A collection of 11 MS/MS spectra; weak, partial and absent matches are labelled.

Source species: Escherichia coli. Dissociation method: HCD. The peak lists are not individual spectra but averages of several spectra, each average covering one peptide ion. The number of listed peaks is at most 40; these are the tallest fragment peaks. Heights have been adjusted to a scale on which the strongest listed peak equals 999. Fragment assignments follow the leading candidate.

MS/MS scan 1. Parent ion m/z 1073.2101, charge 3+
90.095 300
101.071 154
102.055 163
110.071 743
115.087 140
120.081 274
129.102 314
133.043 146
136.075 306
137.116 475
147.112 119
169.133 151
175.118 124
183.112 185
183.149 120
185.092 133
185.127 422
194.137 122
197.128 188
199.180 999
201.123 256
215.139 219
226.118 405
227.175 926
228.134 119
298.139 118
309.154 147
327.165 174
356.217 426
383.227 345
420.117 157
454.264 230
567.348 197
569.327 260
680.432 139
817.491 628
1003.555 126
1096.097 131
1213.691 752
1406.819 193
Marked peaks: [(199.180, "a2"), (227.175, "b2"), (110.071, "H immonium"), (356.217, "b3"), (383.227, "int(LAPT)"), (327.165, "int(PQT)"), (102.055, "E immonium"), (101.071, "Q immonium"), (309.154, "int(PQT-H2O)"), (133.043, "C(cam) immonium")]
Likeliest peptide: ILEVS[Carbamidomethyl]GC[Carbamidomethyl]DPQTTELDGKPLADH[Carbamidomethyl]LLAPTR[Carbamidomethyl]
How sure: 25%
Not ruled out: ILEVS[Carbamidomethyl]GC[Carbamidomethyl]DPQTTELDGK[Carbamidomethyl]PLADHLLAPTR[Carbamidomethyl] - 20%
The fragments leave the site open.

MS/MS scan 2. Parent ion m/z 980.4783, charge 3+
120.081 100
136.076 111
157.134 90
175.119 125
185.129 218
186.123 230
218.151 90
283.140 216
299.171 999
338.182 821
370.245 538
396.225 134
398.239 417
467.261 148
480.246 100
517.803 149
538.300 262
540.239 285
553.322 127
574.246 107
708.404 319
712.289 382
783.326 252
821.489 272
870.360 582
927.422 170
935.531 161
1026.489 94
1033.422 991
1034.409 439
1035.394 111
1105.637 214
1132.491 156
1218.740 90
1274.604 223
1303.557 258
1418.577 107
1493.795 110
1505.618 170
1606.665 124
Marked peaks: [(299.171, "b3"), (1033.422, "y9"), (338.182, "y2"), (870.360, "y8"), (370.245, "a4"), (1034.409, "y9 13C"), (398.239, "b4"), (712.289, "y6"), (540.239, "y4"), (538.300, "int(PGQLAA)"), (1303.557, "y12"), (783.326, "y7"), (185.129, "b2"), (283.140, "int(PGQ)"), (1105.637, "b12"), (935.531, "b10"), (1132.491, "y10"), (467.261, "int(PGQLA)"), (396.225, "int(PGQL)"), (175.119, "y1"), (136.076, "Y immonium"), (1418.577, "y13"), (157.134, "a2")]
Likeliest peptide: LANVPGQLAAVAIVTCDGNVYSAGDSDYR
How sure: 99%
Not ruled out: n/a
Elemental formula: C126H199N35O44S; Theoretical neutral mass: 2938.4131 Da; Explained intensity: 75%; Order not shown by the fragments: L1-A2, P5-A10, V11-A12, I13-C16, G18-N19, G24-D25, S26-D27

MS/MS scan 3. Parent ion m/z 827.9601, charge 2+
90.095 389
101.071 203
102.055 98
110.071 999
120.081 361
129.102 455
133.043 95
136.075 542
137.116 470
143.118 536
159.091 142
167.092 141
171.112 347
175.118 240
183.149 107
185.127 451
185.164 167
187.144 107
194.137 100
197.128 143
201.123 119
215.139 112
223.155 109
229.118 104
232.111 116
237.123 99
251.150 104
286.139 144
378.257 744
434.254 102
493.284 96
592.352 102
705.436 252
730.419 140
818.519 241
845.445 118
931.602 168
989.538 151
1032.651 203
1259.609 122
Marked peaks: [(378.257, "y3"), (136.075, "Y immonium"), (143.118, "a2"), (185.127, "y1"), (171.112, "b2"), (705.436, "y6"), (818.519, "y7"), (1032.651, "y9"), (931.602, "y8"), (286.139, "b3"), (197.128, "int(TL-H2O)"), (201.123, "int(LD-CO)"), (215.139, "int(TL)"), (187.144, "int(TL-CO)"), (229.118, "int(LD)"), (592.352, "y5"), (194.137, "int(GK[Label:13C(6)15N(2)])"), (493.284, "y4")]
Likeliest peptide: GLDSSYTLILVDGK[Label:13C(6)15N(2)]R[Label:13C(6)15N(4)]
How sure: 99%
Not ruled out: n/a
Elemental formula: C60[13C]12H121N13[15N]6O24; Theoretical neutral mass: 1653.9057 Da; Explained intensity: 48%; Order not shown by the fragments: G1-L2, S4-Y6, G13-K14

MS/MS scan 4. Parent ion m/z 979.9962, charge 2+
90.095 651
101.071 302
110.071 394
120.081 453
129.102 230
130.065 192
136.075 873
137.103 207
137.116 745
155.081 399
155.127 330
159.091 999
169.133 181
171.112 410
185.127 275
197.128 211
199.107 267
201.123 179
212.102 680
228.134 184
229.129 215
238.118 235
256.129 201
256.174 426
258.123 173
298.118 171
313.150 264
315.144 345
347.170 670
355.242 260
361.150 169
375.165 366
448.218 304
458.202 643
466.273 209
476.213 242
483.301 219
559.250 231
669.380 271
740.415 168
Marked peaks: [(159.091, "W immonium"), (136.075, "Y immonium"), (137.116, "y1-H2O"), (212.102, "int(PGG)"), (458.202, "b5-H2O"), (256.174, "y2"), (171.112, "a2"), (155.081, "int(PG)"), (375.165, "int(PGGY)"), (315.144, "int(WQ)"), (155.127, "y1"), (448.218, "a5"), (101.071, "Q immonium"), (669.380, "y5"), (199.107, "b2"), (313.150, "b4"), (355.242, "y3"), (476.213, "b5"), (238.118, "b3-H2O"), (559.250, "b6-H2O"), (483.301, "y4"), (466.273, "y4-NH3"), (256.129, "b3"), (228.134, "a3"), (201.123, "int(VT)"), (258.123, "int(AW)"), (740.415, "y6")]
Likeliest peptide: TPGGYTIWNTGAAWQVTK[Label:13C(6)15N(2)]
How sure: 99%
Not ruled out: n/a
Elemental formula: C84[13C]6H131N21[15N]2O26; Theoretical neutral mass: 1957.9778 Da; Explained intensity: 71%; Order not shown by the fragments: T1-P2, T6-A12

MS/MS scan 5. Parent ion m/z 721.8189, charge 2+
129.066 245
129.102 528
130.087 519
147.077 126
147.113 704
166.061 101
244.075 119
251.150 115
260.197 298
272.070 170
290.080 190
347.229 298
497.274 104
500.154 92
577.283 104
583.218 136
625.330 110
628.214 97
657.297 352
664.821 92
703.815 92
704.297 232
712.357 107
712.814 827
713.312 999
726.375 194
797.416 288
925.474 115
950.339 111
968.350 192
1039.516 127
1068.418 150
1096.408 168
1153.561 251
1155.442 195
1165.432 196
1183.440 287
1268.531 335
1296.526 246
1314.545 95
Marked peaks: [(713.312, "prec-NH3(2+)"), (712.814, "prec-H2O(2+)"), (147.113, "y1"), (129.102, "y1-H2O"), (130.087, "y1-NH3"), (1268.531, "a11"), (260.197, "y2"), (347.229, "y3"), (1183.440, "b10"), (1296.526, "b11"), (1165.432, "b10-H2O"), (1155.442, "a10"), (968.350, "b8"), (1096.408, "b9"), (1068.418, "a9"), (950.339, "b8-H2O")]
Likeliest peptide: EC[Carbamidomethyl]NNQATQQSLK + a sodium ion in place of a proton (+21.982 Da) (site open)
How sure: 90%
Not ruled out: n/a

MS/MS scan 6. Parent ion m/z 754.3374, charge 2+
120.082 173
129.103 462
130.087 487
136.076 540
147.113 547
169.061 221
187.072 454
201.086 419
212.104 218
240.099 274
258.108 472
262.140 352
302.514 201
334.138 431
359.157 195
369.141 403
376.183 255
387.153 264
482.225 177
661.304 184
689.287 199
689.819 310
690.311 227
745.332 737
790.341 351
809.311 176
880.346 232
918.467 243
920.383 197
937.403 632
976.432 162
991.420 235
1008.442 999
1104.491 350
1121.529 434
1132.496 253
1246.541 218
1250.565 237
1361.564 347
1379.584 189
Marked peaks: [(745.332, "prec-H2O(2+)"), (147.113, "y1"), (136.076, "Y immonium"), (130.087, "y1-NH3"), (258.108, "b3"), (129.103, "y1-H2O"), (187.072, "b2"), (262.140, "y2"), (1104.491, "a10"), (1361.564, "b12"), (689.819, "y12(2+)"), (240.099, "b3-H2O"), (376.183, "y3"), (1132.496, "b10"), (1250.565, "y10"), (690.311, "y12(2+) 13C"), (169.061, "b2-H2O"), (1246.541, "b11"), (359.157, "y3-NH3"), (661.304, "y11(2+)"), (120.082, "F immonium")]
Likeliest peptide: EGAELAFTYQNDK, carrying a sodium ion in place of a proton (+21.982 Da) at an undetermined site
How sure: 99%
Not ruled out: n/a

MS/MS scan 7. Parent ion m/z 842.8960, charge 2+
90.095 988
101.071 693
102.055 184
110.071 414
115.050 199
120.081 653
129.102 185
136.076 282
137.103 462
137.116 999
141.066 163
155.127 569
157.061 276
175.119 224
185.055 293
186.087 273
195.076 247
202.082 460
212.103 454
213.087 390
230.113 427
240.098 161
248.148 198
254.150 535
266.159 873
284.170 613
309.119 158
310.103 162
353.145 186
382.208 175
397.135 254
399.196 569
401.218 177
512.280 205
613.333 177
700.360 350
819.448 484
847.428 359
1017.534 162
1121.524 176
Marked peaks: [(101.071, "Q immonium"), (120.081, "F immonium"), (202.082, "b2"), (185.055, "b2-NH3"), (129.102, "y1-H2O"), (102.055, "E immonium")]
Likeliest peptide: SNQM[Carbamidomethyl]T[Carbamidomethyl]GLFSTIDEK
How sure: 55%
Not ruled out: n/a

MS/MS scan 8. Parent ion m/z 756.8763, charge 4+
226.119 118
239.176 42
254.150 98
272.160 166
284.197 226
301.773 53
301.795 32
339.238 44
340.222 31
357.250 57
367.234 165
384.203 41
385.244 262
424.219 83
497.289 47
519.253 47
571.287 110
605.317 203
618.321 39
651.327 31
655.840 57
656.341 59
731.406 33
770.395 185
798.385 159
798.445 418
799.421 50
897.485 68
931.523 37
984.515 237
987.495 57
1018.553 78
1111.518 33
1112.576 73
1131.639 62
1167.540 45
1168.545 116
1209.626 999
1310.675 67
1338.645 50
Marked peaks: [(1209.626, "y11"), (984.515, "y9"), (284.197, "int(LGL)"), (605.317, "y11(2+)"), (367.234, "int(AVPV)"), (226.119, "int(PQ)"), (571.287, "y5"), (424.219, "y4"), (1112.576, "y10"), (897.485, "y8")]
Likeliest peptide: MLTERAVPVC[Carbamidomethyl]GHLGLT[Phospho]PQSVNIFGGYK
How sure: 45%
Not ruled out: MLT[Phospho]ERAVPVC[Carbamidomethyl]GHLGLTPQSVNIFGGYK - 45%
The fragments leave the site open.

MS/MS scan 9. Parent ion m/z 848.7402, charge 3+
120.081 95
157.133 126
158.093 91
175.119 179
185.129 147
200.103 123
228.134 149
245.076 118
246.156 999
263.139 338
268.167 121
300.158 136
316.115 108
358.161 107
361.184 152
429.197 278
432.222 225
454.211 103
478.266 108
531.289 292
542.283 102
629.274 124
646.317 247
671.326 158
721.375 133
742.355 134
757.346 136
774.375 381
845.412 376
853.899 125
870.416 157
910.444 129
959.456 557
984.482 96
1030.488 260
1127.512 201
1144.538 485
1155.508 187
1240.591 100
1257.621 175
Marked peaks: [(246.156, "y2"), (959.456, "y9"), (1144.538, "y11"), (774.375, "y7"), (845.412, "y8"), (531.289, "y5"), (429.197, "b4"), (1030.488, "y10"), (646.317, "y6"), (432.222, "y4"), (1127.512, "y11-NH3"), (175.119, "y1"), (1257.621, "y12"), (671.326, "b6"), (361.184, "y3"), (228.134, "int(LN)"), (185.129, "b2"), (300.158, "b3"), (757.346, "y7-NH3"), (157.133, "a2"), (200.103, "int(AQ)"), (245.076, "int(DE)"), (316.115, "int(ADE)"), (358.161, "int(DEL)"), (542.283, "b5"), (1240.591, "y12-NH3"), (158.093, "y1-NH3")]
Likeliest peptide: IADELEAQ[Deamidated]SESILNANAQDVADAR
How sure: 99%
Not ruled out: n/a
Elemental formula: C104H170N30O44; Theoretical neutral mass: 2543.1987 Da; Explained intensity: 78%; Order not shown by the fragments: I1-A2, A7-I12

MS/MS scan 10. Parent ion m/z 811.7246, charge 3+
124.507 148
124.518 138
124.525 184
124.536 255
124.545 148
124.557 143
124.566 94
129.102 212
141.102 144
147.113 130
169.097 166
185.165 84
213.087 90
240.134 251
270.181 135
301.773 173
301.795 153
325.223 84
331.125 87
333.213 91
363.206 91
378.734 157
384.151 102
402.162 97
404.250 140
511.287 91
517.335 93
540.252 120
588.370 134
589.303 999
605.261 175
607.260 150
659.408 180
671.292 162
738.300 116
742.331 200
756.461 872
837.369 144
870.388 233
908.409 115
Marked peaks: [(756.461, "y8"), (240.134, "int(PAA)"), (870.388, "b9"), (129.102, "y1-H2O"), (742.331, "b8"), (659.408, "y7"), (671.292, "b7"), (378.734, "y8(2+)"), (404.250, "y4"), (588.370, "y6"), (147.113, "y1"), (540.252, "b6"), (517.335, "y5"), (333.213, "y3"), (511.287, "int(PAALAS)")]
Likeliest peptide: GGGRPDMAQAGGT[Phospho]DAAALPAALASVK
How sure: 90%
Not ruled out: n/a
Elemental formula: C98H166N31O37PS; Theoretical neutral mass: 2432.1519 Da; Explained intensity: 42%; Order not shown by the fragments: G1-D6, A10-L18, S24-V25

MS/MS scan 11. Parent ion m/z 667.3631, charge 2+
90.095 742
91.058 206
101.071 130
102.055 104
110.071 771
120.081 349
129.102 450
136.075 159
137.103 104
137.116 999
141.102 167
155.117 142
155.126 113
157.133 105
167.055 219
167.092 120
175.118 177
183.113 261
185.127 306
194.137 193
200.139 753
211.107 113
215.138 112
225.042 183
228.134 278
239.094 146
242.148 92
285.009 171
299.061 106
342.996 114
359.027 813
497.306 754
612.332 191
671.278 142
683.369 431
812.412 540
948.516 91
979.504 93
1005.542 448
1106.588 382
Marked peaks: [(497.306, "y5"), (200.139, "a2"), (812.412, "y8"), (1005.542, "y10"), (683.369, "y7"), (1106.588, "y11"), (185.127, "y1"), (228.134, "b2"), (612.332, "y6"), (211.107, "b2-NH3"), (102.055, "E immonium"), (242.148, "y2"), (948.516, "y9")]
Likeliest peptide: NLTGK[Label:13C(6)15N(2)]EADAALGR[Label:13C(6)15N(4)]
How sure: 99%
Not ruled out: n/a
Elemental formula: C42[13C]12H94N12[15N]6O20; Theoretical neutral mass: 1332.7116 Da; Explained intensity: 38%; Order not shown by the fragments: N1-L2, A9-L11